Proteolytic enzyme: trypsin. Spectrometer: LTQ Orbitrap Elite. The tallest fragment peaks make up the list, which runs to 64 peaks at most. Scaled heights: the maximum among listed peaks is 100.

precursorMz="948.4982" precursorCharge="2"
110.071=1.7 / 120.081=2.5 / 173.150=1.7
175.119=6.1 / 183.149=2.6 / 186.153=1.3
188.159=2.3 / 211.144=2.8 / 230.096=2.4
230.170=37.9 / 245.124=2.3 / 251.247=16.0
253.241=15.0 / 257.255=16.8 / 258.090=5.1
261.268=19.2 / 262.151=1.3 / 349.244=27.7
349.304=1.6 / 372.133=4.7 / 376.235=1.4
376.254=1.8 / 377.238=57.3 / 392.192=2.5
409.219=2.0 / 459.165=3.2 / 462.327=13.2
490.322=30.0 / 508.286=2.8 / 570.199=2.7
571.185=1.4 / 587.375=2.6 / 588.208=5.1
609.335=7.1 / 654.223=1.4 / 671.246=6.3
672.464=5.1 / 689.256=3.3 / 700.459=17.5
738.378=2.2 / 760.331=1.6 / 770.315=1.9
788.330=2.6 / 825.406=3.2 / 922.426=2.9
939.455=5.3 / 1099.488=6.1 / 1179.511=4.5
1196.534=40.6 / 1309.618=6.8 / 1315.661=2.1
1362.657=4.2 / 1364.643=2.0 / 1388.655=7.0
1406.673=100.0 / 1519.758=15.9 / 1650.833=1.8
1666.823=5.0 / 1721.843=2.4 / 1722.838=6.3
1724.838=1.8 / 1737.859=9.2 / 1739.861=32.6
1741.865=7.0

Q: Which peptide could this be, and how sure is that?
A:
#1 [TMT6plex]-FIPLPC[Carbamidomethyl]NSETVFSR: 99%

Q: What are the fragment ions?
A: 175.119 (y1); 262.151 (y2); 409.219 (y3); 508.286 (y4); 609.335 (y5); 738.378 (y6); 825.406 (y7); 939.455 (y8); 1099.488 (y9); 1196.534 (y10); 1309.618 (y11); 1406.673 (y12); 1519.758 (y13); 377.238 (b1); 490.322 (b2); 587.375 (b3); 700.459 (b4); 245.124 (y2-NH3); 392.192 (y3-NH3); 922.426 (y8-NH3); 1179.511 (y10-NH3); 1388.655 (y12-H2O); 349.244 (a1); 462.327 (a2); 672.464 (a4); 183.149 (IP-CO internal); 211.144 (IP internal); 230.096 (PC[Carbamidomethyl]-CO internal); 258.090 (PC[Carbamidomethyl] internal); 372.133 (PC[Carbamidomethyl]N internal); 459.165 (PC[Carbamidomethyl]NS internal); 588.208 (PC[Carbamidomethyl]NSE internal); 689.256 (PC[Carbamidomethyl]NSET internal); 120.081 (imm(F)); 230.170 (intact tag)

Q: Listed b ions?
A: b1, b2, b3 and b4.

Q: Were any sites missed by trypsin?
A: Missed sites: 0.